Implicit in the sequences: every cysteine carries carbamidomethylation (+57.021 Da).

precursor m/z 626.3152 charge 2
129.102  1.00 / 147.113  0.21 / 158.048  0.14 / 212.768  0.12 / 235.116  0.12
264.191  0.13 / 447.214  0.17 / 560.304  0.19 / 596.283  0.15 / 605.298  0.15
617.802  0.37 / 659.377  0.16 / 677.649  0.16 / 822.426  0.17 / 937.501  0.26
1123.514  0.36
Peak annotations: 147.11 -> y1, 447.21 -> y4, 560.30 -> y5, 659.38 -> y6, 822.43 -> y7, 1123.51 -> y10, 129.10 -> y1-H2O, 617.80 -> prec-NH3(2+)
Match: KGDEYVINGEK (secure)
PTMs: none; Theoretical neutral mass: 1250.6143 Da; Mass error: +1.3 ppm; Protein's organism: Bacillus atrophaeus; Stretches of unproven order: G2-E4, N8-E10

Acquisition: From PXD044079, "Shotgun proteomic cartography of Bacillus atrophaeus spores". Species: Bacillus atrophaeus ATCC 9372. Sample details: strain: ATCC 9372; material: spores; extract: SDS-PAGE single band, trypsin digest. Enzyme: trypsin. Analysis was carried out on Q Exactive HF.